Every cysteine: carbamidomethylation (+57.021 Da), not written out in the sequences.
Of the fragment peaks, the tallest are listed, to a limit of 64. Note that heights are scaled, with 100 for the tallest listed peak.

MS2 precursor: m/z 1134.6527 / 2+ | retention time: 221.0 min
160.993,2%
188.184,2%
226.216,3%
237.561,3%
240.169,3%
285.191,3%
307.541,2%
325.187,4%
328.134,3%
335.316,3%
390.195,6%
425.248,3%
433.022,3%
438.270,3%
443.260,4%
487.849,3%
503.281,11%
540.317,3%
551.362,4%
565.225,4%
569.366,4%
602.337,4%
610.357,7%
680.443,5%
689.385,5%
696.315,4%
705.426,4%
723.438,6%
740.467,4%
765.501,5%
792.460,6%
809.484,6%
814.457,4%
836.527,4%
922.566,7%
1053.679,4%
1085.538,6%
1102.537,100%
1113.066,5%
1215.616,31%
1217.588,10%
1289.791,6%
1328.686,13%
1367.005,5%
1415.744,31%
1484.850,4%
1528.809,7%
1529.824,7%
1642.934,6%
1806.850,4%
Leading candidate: (+43.01)-KLSALALLSLLPSDNSVIQDK, probable, 90%
Modified residues: carbamylation on the N-terminus
Chemical formula: C100H174N26O33
Theoretical neutral mass: 2267.2737 Da
Intensity explained: 65%
Source protein: Importin-11 (IPO11, Q9UI26)
Location: 846-866
Protein's organism: Homo sapiens
Fragment annotation: 285.191 is b2; 390.195 is y3; 425.248 is b4-H2O; 443.260 is b4; 503.281 is y4; 610.357 is b6-NH3; 689.385 is y6; 723.438 is b7-NH3; 740.467 is b7; 836.527 is b8-NH3; 922.566 is b9-H2O; 1053.679 is b10; 1102.537 is y10; 1215.616 is y11; 1328.686 is y12; 1415.744 is y13; 1528.809 is y14; 1529.824 is y14 M+1

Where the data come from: The specimen is from Homo sapiens. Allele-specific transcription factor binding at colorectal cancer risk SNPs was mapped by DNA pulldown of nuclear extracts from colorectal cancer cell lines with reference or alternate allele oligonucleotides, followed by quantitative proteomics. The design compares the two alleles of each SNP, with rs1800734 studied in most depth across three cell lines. Experimental condition: strain: LoVo. Proteins were cut into peptides with trypsin. The fragmentation method was HCD.